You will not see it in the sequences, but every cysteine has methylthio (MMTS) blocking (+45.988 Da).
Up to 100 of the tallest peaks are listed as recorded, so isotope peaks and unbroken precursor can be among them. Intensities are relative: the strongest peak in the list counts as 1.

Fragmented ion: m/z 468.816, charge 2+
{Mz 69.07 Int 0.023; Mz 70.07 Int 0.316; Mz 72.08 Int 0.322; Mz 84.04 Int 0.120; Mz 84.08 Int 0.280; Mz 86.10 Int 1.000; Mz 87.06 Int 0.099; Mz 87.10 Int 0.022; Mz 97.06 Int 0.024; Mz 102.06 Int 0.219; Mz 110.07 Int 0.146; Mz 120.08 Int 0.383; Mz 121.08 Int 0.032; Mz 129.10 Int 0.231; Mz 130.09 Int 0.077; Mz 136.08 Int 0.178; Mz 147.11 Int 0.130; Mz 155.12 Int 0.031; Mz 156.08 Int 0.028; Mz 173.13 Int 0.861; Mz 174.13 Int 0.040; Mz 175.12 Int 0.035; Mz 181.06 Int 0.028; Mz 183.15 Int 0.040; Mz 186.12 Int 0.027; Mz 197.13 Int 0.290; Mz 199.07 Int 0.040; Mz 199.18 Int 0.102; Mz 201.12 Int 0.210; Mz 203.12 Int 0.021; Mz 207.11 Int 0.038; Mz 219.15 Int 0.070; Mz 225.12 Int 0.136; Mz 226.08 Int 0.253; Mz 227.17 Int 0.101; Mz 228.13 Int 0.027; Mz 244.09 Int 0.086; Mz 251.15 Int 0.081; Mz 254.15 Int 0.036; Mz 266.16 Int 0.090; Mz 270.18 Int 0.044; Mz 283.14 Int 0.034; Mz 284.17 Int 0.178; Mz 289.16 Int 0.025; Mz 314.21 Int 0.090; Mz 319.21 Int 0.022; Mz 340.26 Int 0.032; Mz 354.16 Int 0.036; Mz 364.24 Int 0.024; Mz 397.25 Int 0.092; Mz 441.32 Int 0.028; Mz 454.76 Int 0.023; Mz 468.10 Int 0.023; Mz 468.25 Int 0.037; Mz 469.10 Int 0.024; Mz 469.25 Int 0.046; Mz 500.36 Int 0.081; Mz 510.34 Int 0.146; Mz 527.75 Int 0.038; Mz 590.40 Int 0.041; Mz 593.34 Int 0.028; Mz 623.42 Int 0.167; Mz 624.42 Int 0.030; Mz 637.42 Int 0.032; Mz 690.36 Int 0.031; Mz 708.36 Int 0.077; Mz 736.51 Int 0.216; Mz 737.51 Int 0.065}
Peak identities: {"147.11": "y1+", "284.17": "y2+", "397.25": "y3+", "510.34": "y4+", "623.42": "y5+", "736.51": "y6+", "201.12": "b2+", "314.21": "b3+", "129.10": "y1-H2O+", "130.09": "y1-NH3+", "266.16": "y2-H2O+", "173.13": "a2+", "199.18": "internal IL-CO", "227.17": "internal IL", "251.15": "internal LH", "340.26": "internal ILL", "84.08": "imm. K-NH3", "86.10": "imm. L/I", "110.07": "imm. H", "87.10": "imm. L/I isotope", "174.13": "a2+ isotope", "624.42": "y5+ isotope", "737.51": "y6+ isotope"}
Sequence: SILLILHK
Certainty: almost certain
Modified residues: none; Formula: C45H81N11O10; Bonds covered: 6 of 7; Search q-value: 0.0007; Species: Saccharomyces cerevisiae; Measured neutral mass: 935.617 Da; Order not shown by the fragments: S1-I2

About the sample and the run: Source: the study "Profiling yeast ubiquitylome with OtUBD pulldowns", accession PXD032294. Derived from Saccharomyces cerevisiae. Recorded for this sample: material: whole cell lysate, affinity pulldown eluate; medium: YPD; time: mid-exponential phase. Cleaved with trypsin. The mass spectrometer was Q Exactive.